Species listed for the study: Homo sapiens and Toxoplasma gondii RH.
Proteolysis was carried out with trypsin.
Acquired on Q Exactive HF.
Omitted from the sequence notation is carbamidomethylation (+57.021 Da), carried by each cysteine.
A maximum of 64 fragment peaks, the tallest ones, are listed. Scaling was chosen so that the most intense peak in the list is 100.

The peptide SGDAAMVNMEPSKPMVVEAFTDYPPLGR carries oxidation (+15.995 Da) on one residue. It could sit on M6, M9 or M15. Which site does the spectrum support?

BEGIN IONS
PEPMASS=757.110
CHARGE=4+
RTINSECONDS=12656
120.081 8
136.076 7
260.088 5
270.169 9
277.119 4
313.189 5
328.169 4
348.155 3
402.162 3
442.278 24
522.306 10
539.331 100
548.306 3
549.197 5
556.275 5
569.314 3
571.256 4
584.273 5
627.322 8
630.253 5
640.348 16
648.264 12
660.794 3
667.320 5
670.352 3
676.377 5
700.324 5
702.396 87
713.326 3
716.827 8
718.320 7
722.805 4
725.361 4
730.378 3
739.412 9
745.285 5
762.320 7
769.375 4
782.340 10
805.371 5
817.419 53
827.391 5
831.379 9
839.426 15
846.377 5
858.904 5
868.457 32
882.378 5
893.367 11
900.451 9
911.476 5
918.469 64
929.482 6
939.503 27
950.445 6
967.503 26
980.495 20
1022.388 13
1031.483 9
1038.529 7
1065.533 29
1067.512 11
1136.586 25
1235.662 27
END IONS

b6 at 549.197, b7 at 648.264 and b8 at 762.320: consistent with M6, not with M9. The observation of b7 at 648.264, b8 at 762.320 and b10 at 1022.388 is consistent with M6 and inconsistent with M15. SGDAAM[Oxidation]VNMEPSKPMVVEAFTDYPPLGR, with M6 as the site.

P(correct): 0.99
Assigned peaks: 442.28 y4 | 539.33 y5 | 270.17 y5²⁺ | 702.40 y6 | 817.42 y7 | 918.47 y8 | 1065.53 y9 | 1136.59 y10 | 260.09 b3 | 402.16 b5 | 549.20 b6 | 648.26 b7 | 762.32 b8 | 1022.39 b10 | 831.38 b16²⁺ | 522.31 y5-NH3 | 900.45 y8-H2O | 630.25 b7-H2O | 745.29 b8-NH3 | 313.19 internal PSK | 328.17 internal PMV | 348.16 internal EAF | 627.32 internal PMVVEA | 640.35 internal PSKPMV | 120.08 imm F | 136.08 imm Y